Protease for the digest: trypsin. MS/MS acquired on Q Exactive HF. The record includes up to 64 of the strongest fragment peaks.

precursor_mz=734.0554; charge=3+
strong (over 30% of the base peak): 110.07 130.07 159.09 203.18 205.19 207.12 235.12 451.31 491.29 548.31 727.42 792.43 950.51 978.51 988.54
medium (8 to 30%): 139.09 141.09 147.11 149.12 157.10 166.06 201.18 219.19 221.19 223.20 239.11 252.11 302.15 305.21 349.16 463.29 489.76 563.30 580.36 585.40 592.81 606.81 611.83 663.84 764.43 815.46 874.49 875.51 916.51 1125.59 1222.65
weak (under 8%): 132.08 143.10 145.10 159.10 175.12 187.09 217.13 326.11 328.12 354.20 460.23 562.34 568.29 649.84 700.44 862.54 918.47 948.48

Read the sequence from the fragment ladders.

Precursor record: m/z 734.0554 | charge 3+ | neutral mass 2199.144 Da.

y-ion series, C-terminus onward, starting at 19.018 (water plus a proton):
y1 451.31: +432.29 = K(+304.21)
y2 580.36: +129.05 = E
y3 727.42: +147.06 = F
y4 874.49: +147.07 = F
y5 988.54: +114.05 = N
y6 1125.59: +137.05 = H
y7 1222.65: +97.06 = P
From the last y ion to the whole peptide (MH+): 977.50 = a gap, not read here

The b-ion series, read from the N-terminus, with a start of 1.007 (one proton):
b1 491.29: +490.28 = W with the terminal +304.21
b2 548.31: +57.02 = G
b4 792.43: +244.12 = a gap that fits F + P, or L/I + M (order open)
b5 978.51: +186.08 = W

So far the sequence reads [+304.2054]-WG[244.12 Da]WPHNFFEK[+304.2054], with masses in place of the unread parts.

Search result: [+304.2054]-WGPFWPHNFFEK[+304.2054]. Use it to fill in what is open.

244.12 = PF (calculated 244.121)
Peptide mass: 2199.152 Da (calculated).

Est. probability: 0.99
Ions assigned:
- 110.07: imm(H)
- 159.09: imm(W)
- 207.12: int(PH-CO)
- 235.12: int(PH)
- 252.11: int(HN)
- 302.15: int(GPF)
- 349.16: int(PHN)
- 451.31: y1
- 463.29: a1
- 491.29: b1
- 548.31: b2
- 562.34: y2-H2O
- 563.30: y6 2+
- 580.36: y2
- 606.81: b7 2+
- 611.83: y7 2+
- 663.84: b8 2+
- 727.42: y3
- 764.43: a4
- 792.43: b4
- 874.49: y4
- 950.51: a5
- 978.51: b5
- 988.54: y5
- 1125.59: y6
- 1222.65: y7